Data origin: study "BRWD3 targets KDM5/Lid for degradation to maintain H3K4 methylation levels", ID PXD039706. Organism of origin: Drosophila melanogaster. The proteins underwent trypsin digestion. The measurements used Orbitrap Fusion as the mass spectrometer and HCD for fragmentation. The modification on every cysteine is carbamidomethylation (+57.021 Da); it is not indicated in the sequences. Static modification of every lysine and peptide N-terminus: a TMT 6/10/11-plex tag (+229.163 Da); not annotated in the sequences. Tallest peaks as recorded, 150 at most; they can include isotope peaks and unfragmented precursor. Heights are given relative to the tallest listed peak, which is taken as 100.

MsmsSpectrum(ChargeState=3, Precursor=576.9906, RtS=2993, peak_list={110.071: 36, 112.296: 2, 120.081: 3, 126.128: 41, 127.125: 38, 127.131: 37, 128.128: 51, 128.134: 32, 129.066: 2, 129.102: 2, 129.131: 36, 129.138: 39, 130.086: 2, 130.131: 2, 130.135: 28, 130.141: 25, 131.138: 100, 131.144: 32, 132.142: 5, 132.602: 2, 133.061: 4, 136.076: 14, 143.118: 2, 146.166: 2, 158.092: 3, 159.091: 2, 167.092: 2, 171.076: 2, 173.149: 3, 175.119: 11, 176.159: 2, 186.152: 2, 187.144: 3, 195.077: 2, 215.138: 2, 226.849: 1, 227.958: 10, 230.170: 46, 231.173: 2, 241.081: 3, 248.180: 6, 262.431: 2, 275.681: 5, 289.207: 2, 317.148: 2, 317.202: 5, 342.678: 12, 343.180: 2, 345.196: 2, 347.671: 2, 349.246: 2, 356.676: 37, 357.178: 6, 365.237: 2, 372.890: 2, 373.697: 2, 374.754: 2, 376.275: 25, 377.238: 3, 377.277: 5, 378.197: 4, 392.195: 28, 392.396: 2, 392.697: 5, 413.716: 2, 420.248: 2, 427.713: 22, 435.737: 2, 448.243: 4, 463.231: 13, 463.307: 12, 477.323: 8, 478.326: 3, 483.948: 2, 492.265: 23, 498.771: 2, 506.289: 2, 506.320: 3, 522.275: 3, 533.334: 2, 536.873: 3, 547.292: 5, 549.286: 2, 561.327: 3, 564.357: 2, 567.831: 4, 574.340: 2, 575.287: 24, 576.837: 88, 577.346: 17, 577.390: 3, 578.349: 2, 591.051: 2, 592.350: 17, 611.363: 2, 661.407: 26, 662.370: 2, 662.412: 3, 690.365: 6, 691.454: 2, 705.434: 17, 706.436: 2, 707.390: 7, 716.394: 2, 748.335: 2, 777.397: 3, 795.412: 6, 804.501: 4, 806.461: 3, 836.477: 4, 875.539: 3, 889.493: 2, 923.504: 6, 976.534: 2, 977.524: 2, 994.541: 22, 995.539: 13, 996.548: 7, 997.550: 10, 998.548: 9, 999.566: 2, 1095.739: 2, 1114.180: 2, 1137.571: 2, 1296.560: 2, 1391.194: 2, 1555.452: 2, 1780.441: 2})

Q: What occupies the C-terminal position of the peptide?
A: That is lysine (K).

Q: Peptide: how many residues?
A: A total of 12 residues.

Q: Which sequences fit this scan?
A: SEEHAAAVLESK
Probability: 0.99

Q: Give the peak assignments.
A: 110.071 is imm. H | 126.128 is tag reporter | 127.125 is tag reporter | 127.131 is tag reporter | 128.128 is tag reporter | 128.134 is tag reporter | 129.131 is tag reporter | 129.138 is tag reporter | 130.131 is tag reporter | 130.135 is tag reporter | 130.141 is tag reporter | 131.138 is tag reporter | 131.144 is tag reporter | 132.142 is tag reporter iso1 | 230.170 is whole tag | 231.173 is whole tag iso1 | 289.207 is a1 | 317.202 is b1 | 347.671 is b4-H2O++ | 356.676 is b4++ | 357.178 is b4++ iso1 | 376.275 is y1 | 377.277 is y1 iso1 | 392.195 is b5++ | 392.697 is b5++ iso1 | 427.713 is b6++ | 463.231 is b7++ | 463.307 is y2 | 547.292 is a3 | 574.340 is y3-H2O | 575.287 is b3 | 592.350 is y3 | 705.434 is y4 | 706.436 is y4 iso1 | 804.501 is y5 | 875.539 is y6